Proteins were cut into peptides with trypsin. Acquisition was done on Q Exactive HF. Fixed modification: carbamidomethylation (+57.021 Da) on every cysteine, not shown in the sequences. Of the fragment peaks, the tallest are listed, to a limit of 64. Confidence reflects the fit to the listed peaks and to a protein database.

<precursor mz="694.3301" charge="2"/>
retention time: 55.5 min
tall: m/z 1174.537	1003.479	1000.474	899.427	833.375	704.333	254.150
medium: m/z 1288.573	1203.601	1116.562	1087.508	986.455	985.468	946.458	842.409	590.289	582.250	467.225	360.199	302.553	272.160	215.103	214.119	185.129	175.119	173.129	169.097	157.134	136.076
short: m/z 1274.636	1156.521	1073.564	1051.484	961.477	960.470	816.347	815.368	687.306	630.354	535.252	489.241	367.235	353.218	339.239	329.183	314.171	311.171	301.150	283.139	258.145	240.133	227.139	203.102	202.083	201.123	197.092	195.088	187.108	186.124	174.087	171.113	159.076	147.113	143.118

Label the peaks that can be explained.
175.119 is y1+ +R; 467.225 is y3+ +YE; 582.250 is y4+ +D; 842.409 is y6+ +FI; 899.427 is y7+ +G; 1000.474 is y8+ +T; 1087.508 is y9+ +S; 1174.537 is y10+ +S; 1288.573 is y11+ +N; 214.119 is b2+ +VN; 301.150 is b3+ +S; 535.252 is y9-H2O++; 1156.521 is y10-H2O+; 197.092 is b2-NH3+; 283.139 is b3-H2O+; 186.124 is a2+; 136.076 is Y immonium

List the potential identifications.
1) VNSSTGFIDYER (very high)
Probably co-isolated: LASIGLENTEANR, charge 2, m/z 694.36; its peaks: 185.129 is b2+; 272.160 is b3+; 360.199 is y3+; 489.241 is y4+; 590.289 is y5+; 704.333 is y6+; 833.375 is y7+; 946.458 is y8+; 1003.479 is y9+; 1116.562 is y10+; 1203.601 is y11+; 1274.636 is y12+